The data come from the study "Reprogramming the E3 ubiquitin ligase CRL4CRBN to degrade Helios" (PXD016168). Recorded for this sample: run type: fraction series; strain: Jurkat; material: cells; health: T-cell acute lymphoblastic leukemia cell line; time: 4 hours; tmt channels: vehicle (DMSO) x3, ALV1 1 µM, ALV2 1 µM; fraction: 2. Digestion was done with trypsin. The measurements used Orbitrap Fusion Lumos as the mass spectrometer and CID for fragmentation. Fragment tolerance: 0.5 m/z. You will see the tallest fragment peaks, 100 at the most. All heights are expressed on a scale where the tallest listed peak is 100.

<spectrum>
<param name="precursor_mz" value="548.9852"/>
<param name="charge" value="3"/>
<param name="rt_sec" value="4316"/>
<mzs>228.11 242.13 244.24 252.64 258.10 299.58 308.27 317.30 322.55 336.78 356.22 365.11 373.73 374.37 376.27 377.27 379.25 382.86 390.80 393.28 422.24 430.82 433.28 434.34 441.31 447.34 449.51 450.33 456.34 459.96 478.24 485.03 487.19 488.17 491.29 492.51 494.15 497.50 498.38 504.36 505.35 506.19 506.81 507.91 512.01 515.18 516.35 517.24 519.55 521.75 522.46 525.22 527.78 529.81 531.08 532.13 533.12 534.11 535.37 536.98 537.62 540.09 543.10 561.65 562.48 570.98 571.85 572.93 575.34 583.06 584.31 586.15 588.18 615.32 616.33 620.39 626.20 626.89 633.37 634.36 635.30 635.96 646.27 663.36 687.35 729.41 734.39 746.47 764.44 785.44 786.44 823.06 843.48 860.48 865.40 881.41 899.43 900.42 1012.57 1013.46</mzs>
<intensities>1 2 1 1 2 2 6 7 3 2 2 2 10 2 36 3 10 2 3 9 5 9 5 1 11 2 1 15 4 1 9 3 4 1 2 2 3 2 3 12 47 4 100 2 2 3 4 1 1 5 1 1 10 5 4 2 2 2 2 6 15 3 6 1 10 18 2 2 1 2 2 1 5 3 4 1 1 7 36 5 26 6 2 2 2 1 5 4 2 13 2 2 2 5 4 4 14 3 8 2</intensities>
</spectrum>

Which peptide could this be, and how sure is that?
[+229.1629]-TM[+15.9949]PPINLQEK[+229.1629] (99%)

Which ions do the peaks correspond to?
373.73: y4++
376.27: y1
377.27: y1 isotope
393.28: b5++
430.82: y5++
441.31: b6-H2O++
450.33: b6++ or a2
478.24: b2
505.35: y2
506.19: y2 isotope
506.81: b7++
570.98: b8++
584.31: y8++
615.32: y3-H2O
616.33: y3-NH3
633.37: y3
634.36: y3 isotope
635.30: b9++
746.47: y4
785.44: b5
786.44: b5 isotope
860.48: y5
899.43: b6
900.42: b6 isotope
1012.57: b7
1013.46: b7 isotope